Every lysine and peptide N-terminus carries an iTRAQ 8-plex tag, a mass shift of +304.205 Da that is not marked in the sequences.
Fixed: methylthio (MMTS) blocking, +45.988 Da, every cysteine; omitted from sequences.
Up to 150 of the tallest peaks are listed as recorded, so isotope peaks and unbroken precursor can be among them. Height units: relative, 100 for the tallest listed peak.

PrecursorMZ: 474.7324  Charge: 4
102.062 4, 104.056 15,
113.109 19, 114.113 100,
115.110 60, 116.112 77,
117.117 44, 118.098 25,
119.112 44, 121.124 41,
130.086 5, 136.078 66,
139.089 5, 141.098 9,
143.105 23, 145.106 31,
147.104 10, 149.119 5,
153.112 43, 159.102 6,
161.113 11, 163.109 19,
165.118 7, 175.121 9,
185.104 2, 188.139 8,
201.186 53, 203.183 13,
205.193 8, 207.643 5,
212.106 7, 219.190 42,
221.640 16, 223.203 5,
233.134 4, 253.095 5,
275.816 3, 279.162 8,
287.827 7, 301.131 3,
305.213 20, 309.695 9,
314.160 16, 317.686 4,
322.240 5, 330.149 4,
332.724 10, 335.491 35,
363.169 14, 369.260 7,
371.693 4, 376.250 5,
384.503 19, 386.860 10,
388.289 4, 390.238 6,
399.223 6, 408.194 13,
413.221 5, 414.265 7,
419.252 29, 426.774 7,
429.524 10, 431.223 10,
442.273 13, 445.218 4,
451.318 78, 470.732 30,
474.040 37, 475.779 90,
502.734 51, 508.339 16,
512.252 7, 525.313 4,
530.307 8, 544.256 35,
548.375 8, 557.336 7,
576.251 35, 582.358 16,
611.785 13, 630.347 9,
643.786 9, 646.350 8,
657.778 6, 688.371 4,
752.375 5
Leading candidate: HM(+15.99)YHDM(+15.99)YMK (0.99)
Mods: oxidation on M2 and oxidation on M6; Monoisotopic mass: 1894.8990 Da; Matched intensity: 44%; Bond coverage: 7 of 8; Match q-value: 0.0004; Measured neutral mass: 1894.900 Da
Ion assignments: 451.32 -> y1; 582.36 -> y2; 442.27 -> b1; 221.64 -> b1²⁺; 752.38 -> b3; 445.22 -> b4²⁺; 502.73 -> b5²⁺; 335.49 -> b5³⁺; 576.25 -> b6²⁺; 384.50 -> b6³⁺; 657.78 -> b7²⁺; 525.31 -> b2-CH4SO; 688.37 -> b3-CH4SO; 136.08 -> imm Y; 305.21 -> cleaved tag; 113.11 -> reporter; 114.11 -> reporter; 115.11 -> reporter; 116.11 -> reporter; 117.12 -> reporter; 119.11 -> reporter

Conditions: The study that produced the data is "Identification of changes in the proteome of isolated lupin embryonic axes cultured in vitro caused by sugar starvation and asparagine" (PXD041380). The study's record names Lupinus albus and Lupinus mutabilis. Conditions of this sample: material: embryonic axes; time: 96 h in vitro culture; medium: Heller medium. Digestion was done with trypsin. Acquisition was done on Q Exactive.